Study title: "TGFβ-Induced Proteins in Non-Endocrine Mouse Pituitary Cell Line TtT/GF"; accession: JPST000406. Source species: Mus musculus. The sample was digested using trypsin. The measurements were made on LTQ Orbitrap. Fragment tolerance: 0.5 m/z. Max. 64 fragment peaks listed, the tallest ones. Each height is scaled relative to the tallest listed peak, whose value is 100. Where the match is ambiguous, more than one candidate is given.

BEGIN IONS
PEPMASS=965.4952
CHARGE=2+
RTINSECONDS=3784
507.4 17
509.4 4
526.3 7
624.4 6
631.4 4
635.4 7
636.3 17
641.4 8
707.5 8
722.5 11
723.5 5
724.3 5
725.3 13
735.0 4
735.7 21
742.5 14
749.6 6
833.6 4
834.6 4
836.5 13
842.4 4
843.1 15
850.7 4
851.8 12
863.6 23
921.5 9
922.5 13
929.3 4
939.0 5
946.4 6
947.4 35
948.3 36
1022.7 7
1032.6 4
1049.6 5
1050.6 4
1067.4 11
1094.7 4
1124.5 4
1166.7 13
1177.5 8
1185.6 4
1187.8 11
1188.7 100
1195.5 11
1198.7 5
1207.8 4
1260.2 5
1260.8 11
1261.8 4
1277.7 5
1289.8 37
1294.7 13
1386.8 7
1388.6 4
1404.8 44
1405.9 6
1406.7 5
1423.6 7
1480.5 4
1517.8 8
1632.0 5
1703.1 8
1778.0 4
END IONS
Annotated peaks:
507.4,y5
636.3,y6
863.6,y8
1188.7,y11
1289.8,y12
1404.8,y13
1517.8,y14
1632.0,y15
1703.1,y16
851.8,y16(2+)
526.3,b5
641.4,b6
742.5,b7
1294.7,b12
1778.0,b17
1386.8,y13-H2O
843.1,y16-H2O(2+)
509.4,b5-NH3
624.4,b6-NH3
725.3,b7-NH3
1049.6,b10-H2O
1277.7,b12-NH3
Best hit: VQANLDTPDINIEGPEAK[+6.0201]
ID confidence: confident, 99%
Modifications: a heavy SILAC label on K18; Molecular formula: C76[13C]6H134N22O31; Matched intensity: 52%; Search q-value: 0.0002; Protein: AHNAK nucleoprotein (Ahnak, E9Q616); Residues: 4944-4961; Observed mass: 1928.976 Da; Order not fixed by the main ion series: V1-Q2, P8-I10, N11-I12, G14-A17